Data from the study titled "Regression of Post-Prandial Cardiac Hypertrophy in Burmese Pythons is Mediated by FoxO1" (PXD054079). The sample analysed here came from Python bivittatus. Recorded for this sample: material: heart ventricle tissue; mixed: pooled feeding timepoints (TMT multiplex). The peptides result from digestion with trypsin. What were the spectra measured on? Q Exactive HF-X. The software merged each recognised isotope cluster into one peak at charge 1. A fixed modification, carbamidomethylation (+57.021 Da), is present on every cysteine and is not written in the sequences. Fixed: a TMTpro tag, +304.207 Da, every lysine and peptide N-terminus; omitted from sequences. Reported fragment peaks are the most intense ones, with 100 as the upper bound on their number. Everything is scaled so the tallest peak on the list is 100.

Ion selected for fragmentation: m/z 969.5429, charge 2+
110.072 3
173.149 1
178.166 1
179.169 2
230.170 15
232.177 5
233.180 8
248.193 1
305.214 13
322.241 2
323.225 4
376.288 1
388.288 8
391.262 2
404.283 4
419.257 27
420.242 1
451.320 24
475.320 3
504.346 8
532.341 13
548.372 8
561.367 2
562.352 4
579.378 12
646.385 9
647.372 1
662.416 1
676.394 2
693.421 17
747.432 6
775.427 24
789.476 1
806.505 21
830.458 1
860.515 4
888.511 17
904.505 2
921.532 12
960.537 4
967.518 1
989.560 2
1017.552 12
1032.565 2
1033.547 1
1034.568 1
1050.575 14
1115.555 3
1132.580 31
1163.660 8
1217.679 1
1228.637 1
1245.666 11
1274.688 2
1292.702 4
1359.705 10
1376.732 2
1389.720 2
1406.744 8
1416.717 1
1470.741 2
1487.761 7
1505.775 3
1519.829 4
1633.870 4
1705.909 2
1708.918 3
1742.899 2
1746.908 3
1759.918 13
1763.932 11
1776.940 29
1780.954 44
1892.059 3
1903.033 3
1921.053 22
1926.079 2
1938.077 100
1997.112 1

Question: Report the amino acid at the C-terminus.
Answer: Lysine (K).

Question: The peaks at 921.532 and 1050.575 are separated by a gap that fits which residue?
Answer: Between the peaks lies a gap of 129.043, matching glutamate (E), for which the residue mass is 129.043.

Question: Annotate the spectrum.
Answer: 451.320 [y1]; 579.378 [y2]; 693.421 [y3]; 806.505 [y4]; 921.532 [y5]; 1050.575 [y6]; 1163.660 [y7]; 1292.702 [y8]; 1406.744 [y9]; 1519.829 [y10]; 419.257 [b1]; 532.341 [b2]; 646.385 [b3]; 775.427 [b4]; 888.511 [b5]; 1017.552 [b6]; 1132.580 [b7]; 1245.666 [b8]; 1359.705 [b9]; 1487.761 [b10]; 561.367 [y2-H2O]; 562.352 [y2-NH3]; 676.394 [y3-NH3]; 789.476 [y4-NH3]; 904.505 [y5-NH3]; 1032.565 [y6-H2O]; 1033.547 [y6-NH3]; 1274.688 [y8-H2O]; 1389.720 [y9-NH3]; 1115.555 [b7-NH3]; 1228.637 [b8-NH3]; 1470.741 [b10-NH3]; 391.262 [a1]; 504.346 [a2]; 747.432 [a4]; 860.515 [a5]; 989.560 [a6]; 960.537 [parent-H2O²⁺]; 1938.077 [parent]; 305.214 [whole tag]

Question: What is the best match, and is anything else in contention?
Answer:
* NINEIEDLNQK 99%

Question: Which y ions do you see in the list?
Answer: y1, y2, y3, y4, y5, y6, y7, y8, y9 and y10.

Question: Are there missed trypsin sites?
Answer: Zero missed sites.